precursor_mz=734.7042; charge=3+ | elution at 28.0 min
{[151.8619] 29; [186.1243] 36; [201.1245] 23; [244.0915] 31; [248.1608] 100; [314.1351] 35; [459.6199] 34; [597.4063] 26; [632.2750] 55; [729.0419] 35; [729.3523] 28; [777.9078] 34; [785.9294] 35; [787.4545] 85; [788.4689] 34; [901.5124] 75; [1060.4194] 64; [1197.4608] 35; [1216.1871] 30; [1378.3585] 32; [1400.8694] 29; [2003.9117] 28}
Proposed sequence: KENEMPSEDLKNPSELITK
Estimated confidence: 0.90
Modifications: none
Calculated monoisotopic mass: 2201.0886 Da
Bonds covered: 5 of 18
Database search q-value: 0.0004
Peak identities:
244.0915 → internal-EN
248.1608 → y2
314.1351 → internal-PSE
632.2750 → b5
729.0419 → p-NH3^3
785.9294 → y14^2
787.4545 → y7
901.5124 → y8
1060.4194 → b9

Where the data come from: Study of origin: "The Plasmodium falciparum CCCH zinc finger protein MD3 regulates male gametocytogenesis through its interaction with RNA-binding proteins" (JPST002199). The sample: organism: Plasmodium falciparum. Protein cleavage by trypsin. Fragmentation = HCD.